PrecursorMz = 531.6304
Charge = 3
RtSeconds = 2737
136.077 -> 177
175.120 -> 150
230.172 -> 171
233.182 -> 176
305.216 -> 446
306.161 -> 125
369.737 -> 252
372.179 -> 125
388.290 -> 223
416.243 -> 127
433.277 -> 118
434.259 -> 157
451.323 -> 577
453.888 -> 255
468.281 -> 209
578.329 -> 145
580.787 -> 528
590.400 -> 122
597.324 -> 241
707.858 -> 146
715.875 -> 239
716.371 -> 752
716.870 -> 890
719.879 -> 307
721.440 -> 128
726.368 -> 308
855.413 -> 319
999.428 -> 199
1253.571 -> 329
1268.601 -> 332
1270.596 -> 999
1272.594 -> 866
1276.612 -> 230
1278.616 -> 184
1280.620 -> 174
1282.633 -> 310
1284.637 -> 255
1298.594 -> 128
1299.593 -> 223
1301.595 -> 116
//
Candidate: [TMTpro]-YEEEMRK[TMTpro] (confidence 99%)
Theoretical neutral mass: 1591.8525 Da | Precursor mass error: +10.6 ppm | Matched intensity: 25% | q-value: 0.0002 | Residues the ladder does not order: M5-R6
Assigned peaks:
136.077,immonium Y
305.216,tag ion
369.737,y3++
434.259,y4++
451.323,y1
468.281,b1
590.400,y2-NH3
597.324,b2
721.440,y3-NH3
726.368,b3
855.413,b4

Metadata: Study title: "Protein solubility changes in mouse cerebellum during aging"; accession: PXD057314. The origin of the sample is Mus musculus. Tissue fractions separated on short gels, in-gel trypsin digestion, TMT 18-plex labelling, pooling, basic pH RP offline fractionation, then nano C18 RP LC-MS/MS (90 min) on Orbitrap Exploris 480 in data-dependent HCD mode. Sample details: run type: fraction series; material: cerebellum; fraction: 54. Cleaved with trypsin. These are HCD spectra acquired on Orbitrap Exploris 480.